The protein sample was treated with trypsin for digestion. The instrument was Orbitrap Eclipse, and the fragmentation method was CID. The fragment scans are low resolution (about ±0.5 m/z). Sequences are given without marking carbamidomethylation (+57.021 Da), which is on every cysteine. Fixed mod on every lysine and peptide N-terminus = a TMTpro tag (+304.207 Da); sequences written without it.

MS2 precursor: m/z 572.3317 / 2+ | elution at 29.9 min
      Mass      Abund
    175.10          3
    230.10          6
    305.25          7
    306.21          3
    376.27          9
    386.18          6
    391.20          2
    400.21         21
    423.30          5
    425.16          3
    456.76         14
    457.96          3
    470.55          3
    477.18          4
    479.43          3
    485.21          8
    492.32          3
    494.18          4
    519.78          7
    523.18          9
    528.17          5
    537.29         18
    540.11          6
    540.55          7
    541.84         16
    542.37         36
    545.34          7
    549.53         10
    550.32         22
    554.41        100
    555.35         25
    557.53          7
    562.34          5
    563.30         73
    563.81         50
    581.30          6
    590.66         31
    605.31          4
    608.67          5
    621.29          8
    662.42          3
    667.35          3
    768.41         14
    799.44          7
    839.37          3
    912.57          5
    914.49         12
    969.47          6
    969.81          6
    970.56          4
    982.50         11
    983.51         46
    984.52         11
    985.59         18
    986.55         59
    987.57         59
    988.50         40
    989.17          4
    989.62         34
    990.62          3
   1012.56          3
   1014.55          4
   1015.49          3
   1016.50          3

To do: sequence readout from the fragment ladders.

Precursor m/z = 572.3317, charge = 2+, neutral mass = 1142.649 Da.

Reading from the C-terminal end, the y series starts at water plus a proton (19.018):
y1 175.10: +156.08 = R
y ion 667.35: +492.25 = residues left unassigned
y ion 768.41: +101.06 = T
Remainder from the last y ion to MH+: 375.25 = A with the terminal +304.21

b ladder (N-terminus first), start = proton (1.007):
b1 376.27: +375.26 = A with the terminal +304.21
b2 477.18: +100.91 = T
b3 605.31: +128.13 = Q
b4 662.42: +57.11 = G
b5 799.44: +137.02 = H
b6 912.57: +113.13 = L/I
b7 969.47: +56.90 = G
Subtracting water and the last b ion from MH+: 156.18 = R

Answer: the peptide is ATQGHIGR, with calculated mass 1142.648 Da. The ladders do not distinguish L from I.

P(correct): 0.99
Assignments: y1 at 175.10, b1 at 376.27, b5(2+) at 400.21, b6(2+) at 456.76, b2 at 477.18, precursor-18(2+) at 563.30, b3 at 605.31, b4 at 662.42, y6 at 667.35, y7 at 768.41, b5 at 799.44, b6 at 912.57, b7 at 969.47